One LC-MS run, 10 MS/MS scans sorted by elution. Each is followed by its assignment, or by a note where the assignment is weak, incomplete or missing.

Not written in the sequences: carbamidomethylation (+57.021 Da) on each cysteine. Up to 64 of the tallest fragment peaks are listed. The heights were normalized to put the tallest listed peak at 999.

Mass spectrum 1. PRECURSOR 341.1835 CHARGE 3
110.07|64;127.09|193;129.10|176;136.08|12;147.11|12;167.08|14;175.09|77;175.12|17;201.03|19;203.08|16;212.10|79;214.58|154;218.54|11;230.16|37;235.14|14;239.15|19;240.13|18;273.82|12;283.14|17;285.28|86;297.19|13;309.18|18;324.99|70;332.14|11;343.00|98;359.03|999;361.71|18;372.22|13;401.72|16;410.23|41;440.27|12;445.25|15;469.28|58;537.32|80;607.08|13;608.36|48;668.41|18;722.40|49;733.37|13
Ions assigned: 147.11 [y(1)+ +K], 440.27 [y(3)+ +HR], 537.32 [y(4)+ +P], 608.36 [y(5)+ +A], 722.40 [y(6)+ +N], 361.71 [y(6)++], 410.23 [y(7)++ +P], 273.82 [y(7)+++], 203.08 [b(2)+ +AM], 129.10 [y(1)-H2O+], 401.72 [y(7)-NH3++], 175.09 [a(2)+], 110.07 [immonium H]
Call: AMPNAPHRK
Match confidence: 0.95
Calculated monoisotopic mass: 1020.5287 Da
Mass error: -0.0 ppm
Explained intensity: 23%

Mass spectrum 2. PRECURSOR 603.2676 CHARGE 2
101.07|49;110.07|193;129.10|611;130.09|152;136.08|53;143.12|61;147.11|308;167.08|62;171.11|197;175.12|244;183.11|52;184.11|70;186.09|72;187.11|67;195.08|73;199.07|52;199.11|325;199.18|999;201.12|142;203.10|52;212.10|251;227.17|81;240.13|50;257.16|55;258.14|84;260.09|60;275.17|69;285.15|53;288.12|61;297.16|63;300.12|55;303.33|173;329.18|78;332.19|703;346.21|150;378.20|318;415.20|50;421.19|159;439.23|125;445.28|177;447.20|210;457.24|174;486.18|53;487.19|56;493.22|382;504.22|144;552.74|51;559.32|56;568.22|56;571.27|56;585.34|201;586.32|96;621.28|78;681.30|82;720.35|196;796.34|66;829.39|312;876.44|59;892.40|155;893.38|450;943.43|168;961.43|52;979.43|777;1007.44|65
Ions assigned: 147.11 [y(1)+ +K], 421.19 [y(3)+ +CN], 568.22 [y(4)+ +M(ox)], 681.30 [y(5)+ +I], 796.34 [y(6)+ +D], 893.38 [y(7)+ +P], 447.20 [y(7)++], 1007.44 [y(8)+ +N], 552.74 [y(9)++ +P], 199.11 [b(2)+ +TP], 129.10 [y(1)-H2O+], 130.09 [y(1)-NH3+], 504.22 [y(4)-CH4SO+], 829.39 [y(7)-CH4SO+], 415.20 [y(7)-CH4SO++], 943.43 [y(8)-CH4SO+], 621.28 [b(6)-NH3+], 171.11 [a(2)+], 285.15 [a(3)+], 571.27 [prec-CH4SO++]
Call: TPNPDIM(ox)CNK
Match confidence: 0.99
Calculated monoisotopic mass: 1204.5216 Da
Mass error: -0.8 ppm
Explained intensity: 34%

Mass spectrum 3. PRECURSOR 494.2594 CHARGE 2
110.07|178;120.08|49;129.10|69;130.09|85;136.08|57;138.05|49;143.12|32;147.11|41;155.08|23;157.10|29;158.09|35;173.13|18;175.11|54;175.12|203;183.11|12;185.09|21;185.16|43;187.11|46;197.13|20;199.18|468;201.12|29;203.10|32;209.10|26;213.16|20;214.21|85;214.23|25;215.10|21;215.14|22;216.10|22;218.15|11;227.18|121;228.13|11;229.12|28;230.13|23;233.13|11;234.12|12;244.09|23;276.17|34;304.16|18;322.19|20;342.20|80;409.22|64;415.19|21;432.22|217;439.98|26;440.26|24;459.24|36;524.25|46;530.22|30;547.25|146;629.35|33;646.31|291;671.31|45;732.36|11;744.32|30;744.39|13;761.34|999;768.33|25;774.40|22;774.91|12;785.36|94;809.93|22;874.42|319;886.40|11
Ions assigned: 175.12 [y(1)+ +R], 304.16 [y(2)+ +E], 432.22 [y(3)+ +Q], 547.25 [y(4)+ +D], 646.31 [y(5)+ +V], 761.34 [y(6)+ +D], 874.42 [y(7)+ +L], 227.18 [b(2)+ +IL], 342.20 [b(3)+ +D], 158.09 [y(1)-NH3+], 415.19 [y(3)-NH3+], 530.22 [y(4)-NH3+], 744.32 [y(6)-NH3+], 199.18 [a(2)+], 187.11 [internal-DV-CO], 201.12 [internal-LD-CO], 215.10 [internal-DV], 216.10 [internal-DQ-CO], 229.12 [internal-LD], 244.09 [internal-DQ]
Call: ILDVDQER
Match confidence: 0.98
Calculated monoisotopic mass: 986.5033 Da
Mass error: +1.0 ppm
Explained intensity: 66%

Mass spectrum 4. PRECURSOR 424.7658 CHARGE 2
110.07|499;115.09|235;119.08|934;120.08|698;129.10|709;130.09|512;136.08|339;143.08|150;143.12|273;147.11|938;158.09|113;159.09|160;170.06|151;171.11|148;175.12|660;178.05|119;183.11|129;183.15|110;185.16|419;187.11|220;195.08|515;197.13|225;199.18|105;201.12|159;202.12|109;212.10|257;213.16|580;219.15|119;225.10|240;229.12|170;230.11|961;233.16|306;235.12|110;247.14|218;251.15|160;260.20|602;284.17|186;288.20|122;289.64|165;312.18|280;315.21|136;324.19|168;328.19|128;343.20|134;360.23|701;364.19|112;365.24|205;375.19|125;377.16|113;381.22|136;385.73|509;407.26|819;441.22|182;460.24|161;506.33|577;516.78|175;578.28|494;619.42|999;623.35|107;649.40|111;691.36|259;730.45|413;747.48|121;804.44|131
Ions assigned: 147.11 [y(1)+ +K], 260.20 [y(2)+ +I], 407.26 [y(3)+ +F], 506.33 [y(4)+ +V], 619.42 [y(5)+ +I], 747.48 [y(6)+ +Q], 230.11 [b(2)+ +TQ], 343.20 [b(3)+ +I], 129.10 [y(1)-H2O+], 130.09 [y(1)-NH3+], 730.45 [y(6)-NH3+], 212.10 [b(2)-H2O+], 202.12 [a(2)+], 360.23 [internal-IVF], 120.08 [immonium F]
Call: TQIVFIK
Match confidence: 0.95
Calculated monoisotopic mass: 847.5167 Da
Mass error: +0.4 ppm
Explained intensity: 42%

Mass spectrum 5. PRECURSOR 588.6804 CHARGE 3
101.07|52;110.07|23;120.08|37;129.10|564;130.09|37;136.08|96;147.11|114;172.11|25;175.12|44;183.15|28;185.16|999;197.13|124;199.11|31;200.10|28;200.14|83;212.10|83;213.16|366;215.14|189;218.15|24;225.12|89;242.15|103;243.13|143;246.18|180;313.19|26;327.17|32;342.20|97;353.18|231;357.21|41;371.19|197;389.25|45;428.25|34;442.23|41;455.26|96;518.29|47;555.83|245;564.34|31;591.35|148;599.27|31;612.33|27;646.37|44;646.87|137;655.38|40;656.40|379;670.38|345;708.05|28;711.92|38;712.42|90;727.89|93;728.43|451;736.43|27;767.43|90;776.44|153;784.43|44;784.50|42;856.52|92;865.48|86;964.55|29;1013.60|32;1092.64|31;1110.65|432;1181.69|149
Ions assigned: nothing assigned
Call: not identified

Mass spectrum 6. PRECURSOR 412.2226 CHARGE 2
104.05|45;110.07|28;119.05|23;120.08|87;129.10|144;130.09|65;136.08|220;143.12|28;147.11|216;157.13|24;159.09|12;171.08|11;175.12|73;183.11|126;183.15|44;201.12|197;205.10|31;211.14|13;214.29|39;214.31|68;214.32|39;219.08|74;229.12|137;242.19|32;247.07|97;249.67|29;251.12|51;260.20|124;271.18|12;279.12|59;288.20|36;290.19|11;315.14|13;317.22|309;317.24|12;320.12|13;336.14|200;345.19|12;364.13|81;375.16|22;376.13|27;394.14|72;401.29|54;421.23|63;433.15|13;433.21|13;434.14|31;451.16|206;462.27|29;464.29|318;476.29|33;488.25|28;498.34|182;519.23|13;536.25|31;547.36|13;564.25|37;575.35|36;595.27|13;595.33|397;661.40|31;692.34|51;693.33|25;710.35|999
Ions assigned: 147.11 [y(1)+ +K], 260.20 [y(2)+ +I], 317.22 [y(3)+ +G], 464.29 [y(4)+ +F], 595.33 [y(5)+ +M], 710.35 [y(6)+ +D], 229.12 [b(2)+ +ID], 564.25 [b(5)+ +MFG], 129.10 [y(1)-H2O+], 130.09 [y(1)-NH3+], 242.19 [y(2)-H2O+], 692.34 [y(6)-H2O+], 201.12 [a(2)+], 536.25 [a(5)+], 205.10 [internal-FG], 219.08 [internal-DM-CO], 247.07 [internal-DM], 251.12 [internal-MF-CO], 279.12 [internal-MF], 336.14 [internal-MFG], 394.14 [internal-DMF], 451.16 [internal-DMFG], 104.05 [immonium M], 120.08 [immonium F]
Call: IDMFGIK
Match confidence: 0.95
Calculated monoisotopic mass: 822.4310 Da
Mass error: -0.4 ppm
Explained intensity: 71%

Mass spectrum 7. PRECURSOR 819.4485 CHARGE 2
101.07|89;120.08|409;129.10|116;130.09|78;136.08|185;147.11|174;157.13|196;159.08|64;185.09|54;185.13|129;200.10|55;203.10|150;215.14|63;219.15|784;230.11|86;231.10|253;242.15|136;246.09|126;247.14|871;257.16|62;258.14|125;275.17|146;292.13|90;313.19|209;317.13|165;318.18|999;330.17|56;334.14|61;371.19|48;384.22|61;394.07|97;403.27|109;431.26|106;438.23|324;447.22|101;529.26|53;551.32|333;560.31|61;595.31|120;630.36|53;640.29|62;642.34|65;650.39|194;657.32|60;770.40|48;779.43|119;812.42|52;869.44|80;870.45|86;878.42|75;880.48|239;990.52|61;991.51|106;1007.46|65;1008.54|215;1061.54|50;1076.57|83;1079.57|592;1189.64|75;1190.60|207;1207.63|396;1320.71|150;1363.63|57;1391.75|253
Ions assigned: nothing assigned
Call: unassigned

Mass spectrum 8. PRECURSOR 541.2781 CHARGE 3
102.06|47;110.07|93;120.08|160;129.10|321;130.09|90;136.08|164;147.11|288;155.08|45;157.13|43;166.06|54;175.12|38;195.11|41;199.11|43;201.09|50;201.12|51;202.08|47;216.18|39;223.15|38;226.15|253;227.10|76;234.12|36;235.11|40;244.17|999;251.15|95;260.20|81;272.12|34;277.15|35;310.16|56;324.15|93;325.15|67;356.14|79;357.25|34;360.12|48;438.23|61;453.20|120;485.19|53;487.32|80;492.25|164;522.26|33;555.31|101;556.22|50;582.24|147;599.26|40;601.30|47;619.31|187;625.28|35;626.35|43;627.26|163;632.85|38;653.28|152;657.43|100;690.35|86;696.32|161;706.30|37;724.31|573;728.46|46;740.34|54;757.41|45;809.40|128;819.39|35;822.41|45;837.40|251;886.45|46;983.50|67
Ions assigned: nothing assigned
Call: unassigned

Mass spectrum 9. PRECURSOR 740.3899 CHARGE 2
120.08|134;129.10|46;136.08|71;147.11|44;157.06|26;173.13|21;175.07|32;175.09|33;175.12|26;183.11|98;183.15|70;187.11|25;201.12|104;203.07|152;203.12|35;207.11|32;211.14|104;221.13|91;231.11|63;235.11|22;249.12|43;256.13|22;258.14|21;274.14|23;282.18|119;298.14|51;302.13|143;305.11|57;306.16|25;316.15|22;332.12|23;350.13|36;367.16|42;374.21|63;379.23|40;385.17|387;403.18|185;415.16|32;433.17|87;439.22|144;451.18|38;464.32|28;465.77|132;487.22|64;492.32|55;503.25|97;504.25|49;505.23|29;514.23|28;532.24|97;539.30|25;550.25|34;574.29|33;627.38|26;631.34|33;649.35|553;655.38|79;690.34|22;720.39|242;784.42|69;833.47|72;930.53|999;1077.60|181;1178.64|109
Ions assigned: nothing assigned
Call: not identified

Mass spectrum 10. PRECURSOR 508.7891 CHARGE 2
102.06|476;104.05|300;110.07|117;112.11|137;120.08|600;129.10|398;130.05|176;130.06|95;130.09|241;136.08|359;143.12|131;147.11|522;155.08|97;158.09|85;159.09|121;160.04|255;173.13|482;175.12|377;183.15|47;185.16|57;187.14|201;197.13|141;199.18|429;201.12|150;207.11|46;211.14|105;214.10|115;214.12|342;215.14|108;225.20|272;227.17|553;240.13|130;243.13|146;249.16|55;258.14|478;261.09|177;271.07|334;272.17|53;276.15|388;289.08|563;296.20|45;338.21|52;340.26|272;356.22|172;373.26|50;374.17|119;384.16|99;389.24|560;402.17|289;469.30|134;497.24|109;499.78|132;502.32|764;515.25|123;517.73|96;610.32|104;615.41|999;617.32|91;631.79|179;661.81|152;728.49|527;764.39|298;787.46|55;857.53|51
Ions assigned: 147.11 [y(1)+ +K], 276.15 [y(2)+ +E], 389.24 [y(3)+ +L], 502.32 [y(4)+ +L], 615.41 [y(5)+ +L], 728.49 [y(6)+ +L], 289.08 [b(2)+ +(ac)-MD], 402.17 [b(3)+ +L], 515.25 [b(4)+ +L], 129.10 [y(1)-H2O+], 130.09 [y(1)-NH3+], 258.14 [y(2)-H2O+], 271.07 [b(2)-H2O+], 384.16 [b(3)-H2O+], 497.24 [b(4)-H2O+], 610.32 [b(5)-H2O+], 261.09 [a(2)+], 374.17 [a(3)+], 499.78 [prec-H2O++], 199.18 [internal-LL-CO], 215.14 [internal-LE-CO], 227.17 [internal-LL], 243.13 [internal-LE], 338.21 [internal-LLE-H2O], 340.26 [internal-LLL], 356.22 [internal-LLE], 469.30 [internal-LLLE], 102.06 [immonium E], 104.05 [immonium M]
Call: (ac)-MDLLLLEK
Match confidence: 0.95
Calculated monoisotopic mass: 1015.5624 Da
Mass error: +1.3 ppm
Explained intensity: 62%

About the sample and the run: The sample: organism: microbial mat metagenome (Epsilon- and Gammaproteobacteria); material: filamentous microbial biofilm; setting: shallow-water marine gas vent, about 3 m depth; extract: total protein, Laemmli buffer and urea, in-gel trypsin digest; method: label-free nanoLC-MS/MS, C18, Q Exactive HF, data-dependent acquisition. Digestion enzyme: trypsin.